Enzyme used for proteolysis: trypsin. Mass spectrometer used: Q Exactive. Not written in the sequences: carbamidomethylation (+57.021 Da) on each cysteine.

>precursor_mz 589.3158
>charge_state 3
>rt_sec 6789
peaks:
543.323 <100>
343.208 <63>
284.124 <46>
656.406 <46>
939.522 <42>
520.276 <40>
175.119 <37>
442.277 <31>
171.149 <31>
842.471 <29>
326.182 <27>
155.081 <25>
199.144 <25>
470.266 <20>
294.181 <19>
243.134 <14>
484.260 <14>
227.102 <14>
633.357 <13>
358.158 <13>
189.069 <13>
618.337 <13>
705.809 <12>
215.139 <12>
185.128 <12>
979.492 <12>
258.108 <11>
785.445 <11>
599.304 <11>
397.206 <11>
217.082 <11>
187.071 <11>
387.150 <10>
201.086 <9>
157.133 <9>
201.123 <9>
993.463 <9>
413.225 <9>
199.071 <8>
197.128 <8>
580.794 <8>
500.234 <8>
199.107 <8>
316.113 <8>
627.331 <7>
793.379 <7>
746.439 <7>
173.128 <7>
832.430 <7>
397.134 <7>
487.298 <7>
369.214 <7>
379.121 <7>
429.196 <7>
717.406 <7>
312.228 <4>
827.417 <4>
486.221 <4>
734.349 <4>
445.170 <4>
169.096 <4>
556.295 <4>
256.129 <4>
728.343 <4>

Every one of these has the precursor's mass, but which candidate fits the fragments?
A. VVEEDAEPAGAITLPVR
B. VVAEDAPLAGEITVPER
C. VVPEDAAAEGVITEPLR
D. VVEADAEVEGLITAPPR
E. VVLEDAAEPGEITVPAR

Option E.

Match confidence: firm, 99%
Assignments: y1 (175.119), y3 (343.208), y4 (442.277), y5 (543.323), y6 (656.406), y7 (785.445), y8 (842.471), y9 (939.522), y9^2 (470.266), b2 (199.144), b3 (312.228), b5 (556.295), b6 (627.331), b8 (827.417), y3-NH3 (326.182), y8-NH3^2 (413.225), a2 (171.149), int(PG) (155.081), int(PA) (169.096), int(TV-CO) (173.128), int(DA) (187.071), int(VP) (197.128), int(EP-CO) (199.107), int(AE) (201.086), int(TV) (201.123), int(IT) (215.139), int(EP) (227.102), int(LE) (243.134), int(DAA) (258.108), int(EPG) (284.124), int(EDA) (316.113), int(LED) (358.158), int(TVPA) (369.214), int(EDAA) (387.150), int(PGEI) (397.206), int(LEDA) (429.196)